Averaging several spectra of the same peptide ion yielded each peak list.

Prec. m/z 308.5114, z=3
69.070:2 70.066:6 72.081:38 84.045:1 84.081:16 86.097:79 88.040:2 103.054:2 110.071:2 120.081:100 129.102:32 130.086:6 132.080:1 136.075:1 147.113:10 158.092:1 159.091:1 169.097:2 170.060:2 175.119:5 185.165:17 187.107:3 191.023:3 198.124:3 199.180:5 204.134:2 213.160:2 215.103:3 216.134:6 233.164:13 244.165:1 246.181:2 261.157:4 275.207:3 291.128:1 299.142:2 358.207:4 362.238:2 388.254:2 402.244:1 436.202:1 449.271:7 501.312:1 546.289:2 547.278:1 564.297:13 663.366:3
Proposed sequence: FIVDSSKK
Match probability: 0.99
Mods: none
Formula: C42H70N10O13
Backbone bonds with an ion: 6 of 7
Protein: Probable glutathione peroxidase 8 (Gpx8, Q9D7B7)
Location: 153-160
Organism: Mus musculus
Fragment assignments:
72.08,imm. V
84.08,imm. K-NH3
86.10,imm. L/I
88.04,imm. D
120.08,imm. F
129.10,y1-H2O+
130.09,y1-NH3+
147.11,y1+
185.17,int. IV-CO
187.11,int. VD-CO
213.16,int. IV
215.10,int. VD
216.13,y4-H2O++
233.16,a2+
261.16,b2+
275.21,y2+
362.24,y3+
449.27,y4+
546.29,y5-H2O+
564.30,y5+
663.37,y6+

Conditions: Biological source: Mus musculus. Spectra were acquired by HCD fragmentation.